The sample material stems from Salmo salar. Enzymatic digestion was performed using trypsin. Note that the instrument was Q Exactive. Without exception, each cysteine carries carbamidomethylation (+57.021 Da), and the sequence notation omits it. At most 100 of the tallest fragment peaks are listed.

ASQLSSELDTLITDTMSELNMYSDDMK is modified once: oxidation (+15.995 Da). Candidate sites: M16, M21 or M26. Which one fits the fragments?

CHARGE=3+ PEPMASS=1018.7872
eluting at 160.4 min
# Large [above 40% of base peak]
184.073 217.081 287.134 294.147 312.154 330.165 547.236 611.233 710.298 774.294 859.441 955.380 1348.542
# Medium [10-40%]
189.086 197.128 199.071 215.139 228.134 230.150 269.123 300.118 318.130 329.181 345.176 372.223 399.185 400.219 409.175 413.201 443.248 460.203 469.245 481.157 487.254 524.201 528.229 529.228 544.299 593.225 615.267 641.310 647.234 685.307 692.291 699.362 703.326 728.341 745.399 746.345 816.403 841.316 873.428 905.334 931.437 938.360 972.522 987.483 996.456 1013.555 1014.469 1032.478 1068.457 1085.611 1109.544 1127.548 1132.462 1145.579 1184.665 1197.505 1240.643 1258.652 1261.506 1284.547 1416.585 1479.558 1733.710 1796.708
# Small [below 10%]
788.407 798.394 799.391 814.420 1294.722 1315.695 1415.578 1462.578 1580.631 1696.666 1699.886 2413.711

The modification sits at M26, so the peptide is ASQLSSELDTLITDTMSELNMYSDDM(ox)K. When tested against y2 at 294.147, y5 at 611.233 and y6 at 774.294, the placement at M26 holds and the placement at M21 does not. Fits M26, not M16: y2 at 294.147, y5 at 611.233 and y6 at 774.294.

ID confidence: 0.99
Assignments: y2 (294.147), y3 (409.175), y4 (524.201), y5 (611.233), y6 (774.294), y7 (905.334), y9 (1132.462), y10 (1261.506), y11 (1348.542), y12 (1479.558), y13 (1580.631), y15 (1796.708), y16²⁺ (955.380), y22²⁺ (1284.547), b3 (287.134), b4 (400.219), b5 (487.254), b7 (703.326), b8 (816.403), b9 (931.437), b10 (1032.478), b11 (1145.579), b12 (1258.652), y2-CH4SO (230.150), y3-CH4SO (345.176), y4-CH4SO (460.203), y5-CH4SO (547.236), y5-H2O (593.225), y6-CH4SO (710.298), y10-CH4SO (1197.505), y12-CH4SO (1415.578), b3-H2O (269.123), b5-H2O (469.245), b7-H2O (685.307), b8-H2O (798.394), b8-NH3 (799.391), b10-H2O (1014.469), b11-H2O (1127.548), b12-H2O (1240.643), a4 (372.223), internal-SE-CO (189.086), internal-TL-H2O (197.128), internal-SE-H2O (199.071), internal-TL (215.139), internal-SE (217.081), internal-LN (228.134), internal-TDT-H2O (300.118), internal-SEL-H2O (312.154), internal-TDT (318.130), internal-SQL (329.181), internal-SEL (330.165), internal-LDTL (443.248), internal-YSDD (481.157)